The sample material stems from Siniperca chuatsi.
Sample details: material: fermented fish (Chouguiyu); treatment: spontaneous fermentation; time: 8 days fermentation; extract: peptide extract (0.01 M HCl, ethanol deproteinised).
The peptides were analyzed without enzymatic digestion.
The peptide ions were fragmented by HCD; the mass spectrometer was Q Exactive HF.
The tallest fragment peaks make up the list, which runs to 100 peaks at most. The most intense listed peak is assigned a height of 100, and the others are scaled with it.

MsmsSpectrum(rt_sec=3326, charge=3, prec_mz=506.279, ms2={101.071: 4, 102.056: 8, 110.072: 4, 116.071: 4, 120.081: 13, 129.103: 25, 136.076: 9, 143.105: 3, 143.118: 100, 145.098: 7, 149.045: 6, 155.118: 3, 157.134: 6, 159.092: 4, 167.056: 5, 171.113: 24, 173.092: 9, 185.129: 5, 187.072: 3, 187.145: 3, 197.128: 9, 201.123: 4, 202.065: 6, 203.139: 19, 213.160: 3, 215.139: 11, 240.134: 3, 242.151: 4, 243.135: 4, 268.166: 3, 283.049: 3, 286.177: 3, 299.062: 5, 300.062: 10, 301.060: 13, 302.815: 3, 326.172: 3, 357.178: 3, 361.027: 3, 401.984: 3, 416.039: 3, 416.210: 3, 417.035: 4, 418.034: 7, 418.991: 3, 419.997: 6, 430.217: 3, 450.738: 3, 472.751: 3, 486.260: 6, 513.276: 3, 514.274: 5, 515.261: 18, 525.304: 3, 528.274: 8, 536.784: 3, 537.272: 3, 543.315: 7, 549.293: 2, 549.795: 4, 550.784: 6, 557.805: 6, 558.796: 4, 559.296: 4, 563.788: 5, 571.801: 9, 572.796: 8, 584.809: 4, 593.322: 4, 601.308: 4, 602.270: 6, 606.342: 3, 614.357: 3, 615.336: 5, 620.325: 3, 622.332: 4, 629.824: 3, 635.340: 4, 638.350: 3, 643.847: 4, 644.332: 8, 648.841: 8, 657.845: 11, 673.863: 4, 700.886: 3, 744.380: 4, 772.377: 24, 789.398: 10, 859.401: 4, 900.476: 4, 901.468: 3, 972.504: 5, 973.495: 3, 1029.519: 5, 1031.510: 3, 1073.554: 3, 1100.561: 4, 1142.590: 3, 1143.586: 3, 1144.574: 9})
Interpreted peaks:
y2: 203.139
y11²⁺: 638.350
y12²⁺: 673.863
b2: 171.113
b3: 242.151
b4: 357.178
b5: 513.276
b7: 772.377
b8: 900.476
b8²⁺: 450.738
b9: 1029.519
b9²⁺: 515.261
b10: 1142.590
b10²⁺: 571.801
b11²⁺: 622.332
b12²⁺: 657.845
y2-H2O: 185.129
y11-NH3²⁺: 629.824
b12-H2O²⁺: 648.841
a2: 143.118
a7: 744.380
ITA-H2O internal: 268.166
ITA internal: 286.177
RMQ internal: 416.210
immonium Q: 101.071
immonium E: 102.056
b10 M+1: 1143.586
Hits:
#1 GIADRMQKEITALA (prob. 99%)
PTMs: none | Formula: C64H113N19O21S | Calculated monoisotopic mass: 1515.8079 Da | Backbone bonds with an ion: 10 of 13